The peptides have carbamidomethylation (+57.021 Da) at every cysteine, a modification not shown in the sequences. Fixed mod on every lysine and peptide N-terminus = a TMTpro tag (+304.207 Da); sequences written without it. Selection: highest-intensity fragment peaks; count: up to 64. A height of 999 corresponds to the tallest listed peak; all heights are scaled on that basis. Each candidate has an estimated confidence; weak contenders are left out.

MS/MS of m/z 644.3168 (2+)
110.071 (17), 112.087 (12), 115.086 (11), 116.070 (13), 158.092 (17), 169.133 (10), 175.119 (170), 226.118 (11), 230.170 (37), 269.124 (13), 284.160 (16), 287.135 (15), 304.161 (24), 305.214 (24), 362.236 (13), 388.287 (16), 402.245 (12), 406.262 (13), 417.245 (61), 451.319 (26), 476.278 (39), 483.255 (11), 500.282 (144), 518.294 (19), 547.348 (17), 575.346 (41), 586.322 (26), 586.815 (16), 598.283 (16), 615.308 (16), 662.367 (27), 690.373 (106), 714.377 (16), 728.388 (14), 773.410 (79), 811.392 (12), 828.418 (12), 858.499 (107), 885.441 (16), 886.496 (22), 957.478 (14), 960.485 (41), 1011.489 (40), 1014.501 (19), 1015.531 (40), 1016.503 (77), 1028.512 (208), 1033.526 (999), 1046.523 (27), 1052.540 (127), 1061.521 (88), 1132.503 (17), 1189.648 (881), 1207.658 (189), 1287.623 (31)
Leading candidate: GNVDT[Phospho]LER
Confidence: 0.99
Elemental formula: C44[13C]7H88N13[15N]2O21P
Bond coverage: 7 of 7
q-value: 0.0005
Measured neutral mass: 1286.619 Da
Residues the ladder does not order: none
Matched peaks: y1 = 175.119 | y2 = 304.161 | y3 = 417.245 | b1 = 362.236 | b2 = 476.278 | b3 = 575.346 | b4 = 690.373 | y1-NH3 = 158.092 | y2-NH3 = 287.135 | y4-H3PO4 = 500.282 | y5-H3PO4 = 615.308 | y6-H3PO4 = 714.377 | y7-H3PO4 = 828.418 | b5-H3PO4 = 773.410 | b6-H3PO4 = 886.496 | b7-H3PO4 = 1015.531 | a3 = 547.348 | prec = 1287.623 | immonium R-NH3 = 112.087 | cleaved tag = 305.214

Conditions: Material from Rattus norvegicus was analysed. Sample conditions: material: hippocampus; time: young adult (8 weeks old at start); extract: phosphopeptide enrichment; tmt mix: ethanol gavage and water gavage rats; fraction: 3. Peptides were produced with trypsin as the protease. The instrument used was Q Exactive HF.